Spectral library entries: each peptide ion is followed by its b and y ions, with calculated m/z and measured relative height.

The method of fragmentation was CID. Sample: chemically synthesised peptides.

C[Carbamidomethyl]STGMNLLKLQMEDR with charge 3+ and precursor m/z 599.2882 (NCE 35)
774.897; 100 (y13^2)
724.373; 47 (y12^2)
516.779; 17 (y8^2)
791.372; 16 (y6)
550.229; 15 (y4)
818.413; 14 (y14^2)
630.342; 13 (y10^2)
695.863; 11 (y11^2)
678.288; 9 (y5)
460.237; 9 (y7^2)
573.321; 7 (y9^2)
248.070; 6 (b2)
290.146; 5 (y2)
559.788; 4 (b10^2)
919.467; 4 (y7)
349.118; 3 (b3)
419.188; 3 (y3)
396.189; 2 (y6^2)
811.373; 2 (b14^2)
877.391; 2 (b8)
753.859; 2 (b13^2)
537.180; 2 (b5)
764.307; 2 (b7)
175.119; 2 (y1)
503.246; 2 (b9^2)
623.818; 1 (b11^2)
1005.486; 1 (b9)
1032.551; 1 (y8)
651.223; 1 (b6)
339.647; 1 (y5^2)
689.338; 1 (b12^2)
275.618; 1 (y4^2)
406.139; 1 (b4)
1118.570; 1 (b10)
1246.628; 1 (b11)
1259.678; 1 (y10)
1145.635; 1 (y9)
1390.718; 1 (y11)
210.098; 1 (y3^2)

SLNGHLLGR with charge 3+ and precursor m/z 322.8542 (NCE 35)
383.720; 100 (y7^2)
173.116; 23 (y3^2)
201.123; 12 (b2)
311.669; 3 (b6^2)
298.187; 3 (y5^2)
440.262; 2 (y8^2)
345.224; 1 (y3)
458.309; 1 (y4)
175.119; 1 (y1)
315.166; 1 (b3)
229.658; 1 (y4^2)
232.140; 1 (y2)
255.127; 1 (b5^2)
368.211; 1 (b7^2)
372.188; 1 (b4)
326.698; 1 (y6^2)
396.722; 1 (b8^2)
509.247; 1 (b5)
595.367; 1 (y5)
652.389; 1 (y6)

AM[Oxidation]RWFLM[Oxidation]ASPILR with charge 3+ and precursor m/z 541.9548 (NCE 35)
498.340; 100 (y4)
484.728; 50 (b7^2)
656.409; 49 (y6)
563.762; 39 (b9^2)
585.372; 31 (y5)
803.444; 23 (y7)
411.210; 22 (b6^2)
821.413; 19 (b6)
703.392; 17 (y11^2)
402.226; 17 (y7^2)
708.329; 14 (b5)
458.768; 10 (y8^2)
532.302; 6 (y9^2)
249.674; 6 (y4^2)
561.260; 5 (b4)
354.668; 4 (b5^2)
401.287; 4 (y3)
625.342; 3 (y10^2)
375.181; 3 (b3)
288.203; 3 (y2)
776.910; 3 (y12^2)
219.080; 3 (b2)
968.448; 2 (b7)
725.373; 2 (b12^2)
293.190; 2 (y5^2)
916.528; 2 (y8)
1126.517; 2 (b9)
668.831; 2 (b11^2)
175.119; 2 (y1)
1039.485; 2 (b8)
612.289; 1 (b10^2)
328.708; 1 (y6^2)
201.147; 1 (y3^2)
188.094; 1 (b3^2)
281.134; 1 (b4^2)
1063.597; 1 (y9)
1223.570; 1 (b10)
1336.654; 1 (b11)

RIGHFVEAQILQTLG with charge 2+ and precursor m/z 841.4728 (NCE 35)
803.957; 100 (b14^2)
747.415; 64 (b13^2)
696.891; 44 (b12^2)
1151.632; 17 (b10)
1264.716; 16 (b11)
632.862; 13 (b11^2)
576.320; 10 (b10^2)
710.410; 9 (b6)
1038.548; 6 (b9)
910.489; 5 (b8)
772.456; 4 (y7)
611.341; 4 (b5)
519.778; 3 (b9^2)
464.273; 3 (b4)
1392.775; 3 (b12)
531.314; 3 (y5)
418.230; 2 (y4)
763.422; 2 (y14^2)
678.370; 1 (y12^2)
327.214; 1 (b3)
1412.753; 1 (y13)
644.398; 1 (y6)
972.536; 1 (y9)
1355.732; 1 (y12)
1218.673; 1 (y11)
290.171; 1 (y3)
1071.604; 1 (y10)
270.192; 1 (b2)

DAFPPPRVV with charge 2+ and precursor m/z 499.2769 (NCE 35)
332.711; 100 (y6^2)
664.414; 46 (y6)
334.140; 19 (b3)
406.245; 18 (y7^2)
567.361; 5 (y5)
284.184; 2 (y5^2)
431.193; 2 (b4)
440.737; 2 (b8^2)
470.309; 2 (y4)
187.071; 2 (b2)
880.468; 1 (b8)
781.399; 1 (b7)
811.482; 1 (y7)
217.155; 1 (y2)
625.298; 1 (b6)
373.256; 1 (y3)
235.658; 1 (y4^2)
528.245; 1 (b5)
391.203; 1 (b7^2)
882.520; 1 (y8)

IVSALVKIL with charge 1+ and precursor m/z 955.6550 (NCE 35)
824.560; 100 (b8)
583.381; 19 (b6)
484.313; 12 (b5)
711.476; 12 (b7)
371.229; 5 (b4)
373.281; 4 (y3)
743.503; 2 (y7)
472.349; 2 (y4)
656.471; 1 (y6)
842.571; 1 (y8)
585.433; 1 (y5)
300.192; 1 (b3)

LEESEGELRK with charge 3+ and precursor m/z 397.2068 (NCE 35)
538.765; 100 (y9^2)
243.134; 47 (b2)
474.243; 7 (y8^2)
602.362; 5 (y5)
416.298; 4 (y3)
152.111; 3 (y2^2)
372.177; 3 (b3)
366.206; 2 (y6^2)
522.254; 2 (b9^2)
588.251; 1 (b5)
303.214; 1 (y2)
147.113; 1 (y1)
545.341; 1 (y4)
731.405; 1 (y6)
818.437; 1 (y7)
459.209; 1 (b4)
645.273; 1 (b6)
774.315; 1 (b7)
273.174; 1 (y4^2)
301.685; 1 (y5^2)
947.479; 1 (y8)

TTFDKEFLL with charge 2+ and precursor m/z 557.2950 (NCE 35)
911.487; 100 (y7)
491.748; 77 (b8^2)
982.488; 74 (b8)
869.404; 35 (b7)
203.103; 25 (b2)
764.419; 19 (y6)
456.247; 14 (y7^2)
245.186; 12 (y2)
465.198; 10 (b4)
722.336; 7 (b6)
593.293; 6 (b5)
649.392; 5 (y5)
435.206; 5 (b7^2)
506.771; 5 (y8^2)
521.297; 3 (y4)
392.254; 3 (y3)
350.171; 1 (b3)
1012.535; 1 (y8)
361.671; 1 (b6^2)
325.200; 1 (y5^2)
297.150; 1 (b5^2)
382.713; 1 (y6^2)

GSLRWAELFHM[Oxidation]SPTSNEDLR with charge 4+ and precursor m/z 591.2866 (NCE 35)
288.203; 100 (y2)
653.972; 83 (b17^3)
815.396; 77 (b14^2)
716.346; 68 (b12^2)
403.230; 67 (y3)
543.933; 52 (b14^3)
646.315; 48 (y5)
532.273; 46 (y4)
858.912; 38 (b15^2)
733.348; 33 (y6)
572.944; 29 (b15^3)
599.312; 24 (b10^2)
367.177; 21 (y6^2)
800.405; 17 (b7)
980.455; 14 (b17^2)
692.314; 13 (b18^3)
400.706; 12 (b7^2)
323.661; 12 (y5^2)
564.595; 11 (y14^3)
781.867; 10 (y13^2)
457.248; 10 (b8^2)
530.782; 9 (b9^2)
764.872; 9 (b13^2)
466.228; 8 (y8^2)
509.744; 8 (y9^2)
510.250; 8 (b13^3)
600.325; 7 (b5)
725.325; 7 (y12^2)
834.395; 6 (y7)
521.580; 5 (y13^3)
730.009; 5 (b19^3)
477.899; 5 (b12^3)
414.246; 4 (b4)
175.119; 4 (y1)
650.300; 3 (y16^3)
769.039; 3 (y19^3)
702.334; 3 (y17^3)
336.185; 3 (b6^2)
913.489; 2 (b8)
846.388; 2 (y14^2)
258.145; 2 (b3)
202.119; 2 (y3^2)
1060.557; 2 (b9)
448.889; 2 (b11^3)
671.362; 2 (b6)
881.907; 1 (y15^2)
931.448; 1 (y8)
1018.480; 1 (y9)
1302.574; 1 (y11)
266.640; 1 (y4^2)
974.947; 1 (y16^2)
1344.652; 1 (b11)
1052.997; 1 (y17^2)
1094.510; 1 (b19^2)

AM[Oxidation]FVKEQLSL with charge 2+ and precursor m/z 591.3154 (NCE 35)
963.497; 100 (b8)
963.551; 100 (y8)
525.768; 77 (b9^2)
219.080; 33 (b2)
219.134; 33 (y2)
465.217; 29 (b4)
717.414; 18 (y6)
482.252; 16 (b8^2)
482.279; 16 (y8^2)
850.413; 15 (b7)
366.148; 12 (b3)
816.483; 12 (y7)
460.277; 7 (y4)
332.218; 6 (y3)
722.354; 4 (b6)
555.797; 4 (y9^2)
1050.529; 4 (b9)
425.710; 3 (b7^2)
361.681; 1 (b6^2)
297.159; 1 (b5^2)
408.745; 1 (y7^2)
359.211; 1 (y6^2)

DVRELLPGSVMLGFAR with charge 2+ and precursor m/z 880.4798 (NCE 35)
822.966; 100 (y15^2)
823.467; 100 (b7)
1034.545; 14 (y10)
726.414; 3 (b6)
1147.629; 3 (y11)
1389.756; 3 (y13)
1260.713; 2 (y12)
773.432; 2 (y14^2)
793.424; 1 (b15^2)
793.439; 1 (y7)
613.330; 1 (b5)
1197.630; 1 (b11)
1585.841; 1 (b15)
937.492; 1 (y9)
1066.589; 1 (b10)
1310.714; 1 (b12)
500.246; 1 (b4)
371.204; 1 (b3)
694.370; 1 (y6)
1367.735; 1 (b13)
967.521; 1 (b9)
450.246; 1 (y4)
684.371; 1 (b13^2)
757.905; 1 (b14^2)
563.330; 1 (y5)
695.382; 1 (y13^2)
1514.804; 1 (b14)
484.264; 1 (b9^2)
533.798; 1 (b10^2)
599.318; 1 (b11^2)
655.860; 1 (b12^2)
574.318; 1 (y11^2)
517.776; 1 (y10^2)
469.250; 1 (y9^2)
393.224; 1 (y3)
880.471; 1 (y8)
880.489; 1 (b8)
246.156; 1 (y2)
1545.857; 1 (y14)